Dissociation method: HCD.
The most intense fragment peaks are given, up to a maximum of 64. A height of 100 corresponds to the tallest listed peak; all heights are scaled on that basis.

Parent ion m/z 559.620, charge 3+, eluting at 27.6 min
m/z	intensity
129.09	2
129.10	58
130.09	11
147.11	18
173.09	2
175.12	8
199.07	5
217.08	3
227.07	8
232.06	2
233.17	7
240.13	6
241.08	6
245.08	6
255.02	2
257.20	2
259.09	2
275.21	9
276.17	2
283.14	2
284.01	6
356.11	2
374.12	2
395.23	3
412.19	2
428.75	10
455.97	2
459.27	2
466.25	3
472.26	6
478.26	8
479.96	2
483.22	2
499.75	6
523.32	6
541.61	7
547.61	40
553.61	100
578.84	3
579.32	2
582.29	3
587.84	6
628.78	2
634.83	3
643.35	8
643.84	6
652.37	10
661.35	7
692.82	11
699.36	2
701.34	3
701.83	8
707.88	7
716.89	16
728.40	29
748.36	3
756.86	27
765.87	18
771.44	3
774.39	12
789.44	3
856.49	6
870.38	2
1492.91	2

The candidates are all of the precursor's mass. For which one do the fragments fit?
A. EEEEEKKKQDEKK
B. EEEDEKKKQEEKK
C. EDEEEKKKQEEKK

C. Matching the b and y ions to the spectrum gives 6 for A, 12 for B and 15 for C.

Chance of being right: 90%
Fragment assignments: y1-H2O = 129.10, y1-NH3 = 130.09, y1 = 147.11, a2 = 217.08, b2-H2O = 227.07, int. EE-H2O = 241.08, b2 = 245.08, y2-H2O = 257.20, int. EE = 259.09, y2 = 275.21, b3-H2O = 356.11, b3 = 374.12, y6++ = 395.23, y7++ = 459.27, y11+++ = 478.26, b8-H2O++ = 499.75, y8++ = 523.32, prec-H2O+++ = 553.61, y9-H2O++ = 578.84, y9-NH3++ = 579.32, y9++ = 587.84, b10-NH3++ = 628.78, y5-H2O = 643.35, y10-NH3++ = 643.84, y10++ = 652.37, y5 = 661.35, b11-H2O++ = 692.82, b11++ = 701.83, y11-H2O++ = 707.88, y11++ = 716.89, b12-H2O++ = 756.86, b12++ = 765.87, y6-H2O = 771.44, y12++ = 774.39, y6 = 789.44, b7-H2O = 870.38